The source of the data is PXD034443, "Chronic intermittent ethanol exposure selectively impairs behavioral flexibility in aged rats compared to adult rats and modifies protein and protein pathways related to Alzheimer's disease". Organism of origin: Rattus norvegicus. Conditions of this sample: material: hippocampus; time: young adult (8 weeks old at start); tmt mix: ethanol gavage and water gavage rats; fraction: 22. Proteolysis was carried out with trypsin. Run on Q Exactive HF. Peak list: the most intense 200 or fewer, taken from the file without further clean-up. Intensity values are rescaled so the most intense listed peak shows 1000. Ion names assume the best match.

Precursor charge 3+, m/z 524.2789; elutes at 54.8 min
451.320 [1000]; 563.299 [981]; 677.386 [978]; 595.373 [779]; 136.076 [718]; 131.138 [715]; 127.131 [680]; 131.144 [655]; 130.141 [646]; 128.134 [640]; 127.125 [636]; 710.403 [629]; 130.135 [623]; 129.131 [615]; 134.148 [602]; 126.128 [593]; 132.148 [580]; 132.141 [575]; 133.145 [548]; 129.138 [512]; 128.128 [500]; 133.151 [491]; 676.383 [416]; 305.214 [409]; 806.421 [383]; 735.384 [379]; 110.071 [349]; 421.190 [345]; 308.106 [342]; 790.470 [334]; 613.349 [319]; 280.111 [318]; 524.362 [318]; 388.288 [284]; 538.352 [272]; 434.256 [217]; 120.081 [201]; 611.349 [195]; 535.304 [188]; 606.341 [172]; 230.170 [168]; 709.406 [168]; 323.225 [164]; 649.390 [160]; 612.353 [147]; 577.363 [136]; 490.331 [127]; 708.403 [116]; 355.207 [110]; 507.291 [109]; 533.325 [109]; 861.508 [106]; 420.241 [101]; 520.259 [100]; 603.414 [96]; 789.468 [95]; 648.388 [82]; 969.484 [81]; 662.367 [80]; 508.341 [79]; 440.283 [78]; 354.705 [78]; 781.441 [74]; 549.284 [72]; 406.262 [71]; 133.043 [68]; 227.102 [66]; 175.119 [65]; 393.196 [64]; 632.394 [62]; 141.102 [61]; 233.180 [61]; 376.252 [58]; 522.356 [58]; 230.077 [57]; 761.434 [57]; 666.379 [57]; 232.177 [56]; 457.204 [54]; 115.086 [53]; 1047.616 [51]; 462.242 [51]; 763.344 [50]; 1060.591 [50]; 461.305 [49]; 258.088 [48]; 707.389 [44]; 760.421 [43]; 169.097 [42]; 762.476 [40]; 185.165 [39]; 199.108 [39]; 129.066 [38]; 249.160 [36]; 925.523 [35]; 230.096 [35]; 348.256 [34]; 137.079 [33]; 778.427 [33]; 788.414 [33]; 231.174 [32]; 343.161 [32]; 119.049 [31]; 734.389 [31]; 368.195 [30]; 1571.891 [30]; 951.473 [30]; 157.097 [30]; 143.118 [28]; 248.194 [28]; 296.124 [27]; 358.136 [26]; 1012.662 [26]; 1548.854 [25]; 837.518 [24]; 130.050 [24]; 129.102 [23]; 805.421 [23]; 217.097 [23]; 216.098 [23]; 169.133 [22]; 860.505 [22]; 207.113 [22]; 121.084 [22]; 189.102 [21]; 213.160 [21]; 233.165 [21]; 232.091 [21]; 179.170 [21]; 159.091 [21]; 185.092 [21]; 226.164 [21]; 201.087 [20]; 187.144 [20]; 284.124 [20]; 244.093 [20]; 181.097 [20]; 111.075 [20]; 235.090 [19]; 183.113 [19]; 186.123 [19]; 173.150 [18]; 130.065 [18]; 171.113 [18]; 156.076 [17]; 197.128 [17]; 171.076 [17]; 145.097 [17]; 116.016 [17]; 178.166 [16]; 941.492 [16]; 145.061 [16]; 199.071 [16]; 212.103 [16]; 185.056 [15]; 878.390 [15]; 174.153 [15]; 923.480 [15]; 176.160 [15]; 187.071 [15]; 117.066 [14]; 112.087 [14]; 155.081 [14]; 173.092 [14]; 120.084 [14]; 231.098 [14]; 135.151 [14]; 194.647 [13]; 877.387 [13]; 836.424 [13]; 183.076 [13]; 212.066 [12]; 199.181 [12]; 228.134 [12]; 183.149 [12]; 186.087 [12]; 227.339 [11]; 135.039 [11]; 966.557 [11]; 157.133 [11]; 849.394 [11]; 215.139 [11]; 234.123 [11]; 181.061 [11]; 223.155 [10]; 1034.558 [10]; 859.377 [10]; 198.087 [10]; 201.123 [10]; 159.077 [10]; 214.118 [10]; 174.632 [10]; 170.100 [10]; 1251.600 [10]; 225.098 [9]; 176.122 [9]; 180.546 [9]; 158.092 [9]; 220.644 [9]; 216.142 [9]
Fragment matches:
- F immonium, 120.081
- F immonium M+1, 121.084
- reporter ion, 126.128
- reporter ion, 127.125
- reporter ion, 127.131
- reporter ion, 128.128
- reporter ion, 128.134
- reporter ion, 129.131
- reporter ion, 129.138
- reporter ion, 130.135
- reporter ion, 130.141
- reporter ion, 131.138
- reporter ion, 131.144
- reporter ion, 132.141
- reporter ion, 132.148
- C(cam) immonium, 133.043
- reporter ion, 133.145
- reporter ion, 133.151
- reporter ion, 134.148
- reporter ion, 135.151
- y1^2, 226.164
- internal-VGA, 228.134
- internal-GAD, 244.093
- a2, 280.111
- whole tag, 305.214
- b2, 308.106
- internal-VGAD, 343.161
- internal-GADN, 358.136
- a3, 393.196
- b3, 421.190
- y1, 451.320
- b4, 520.259
- y2, 538.352
- y3-H2O, 577.363
- y3, 595.373
- b7, 763.344
- y5-H2O, 790.470
- a8, 849.394
- b8-H2O, 859.377
- b8, 877.387
Peptide call: C[+57.0215]FIVGADNVGSK[+304.2071]
Posterior probability: 0.99
Chemical formula: C62[13C]7H112N16[15N]2O21S | Calculated monoisotopic mass: 1569.8146 Da | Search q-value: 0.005 | Protein: Large ribosomal subunit protein uL10 (Rplp0, P19945) | Organism: Rattus norvegicus | Stretches of unproven order: C1-F2, G5-D7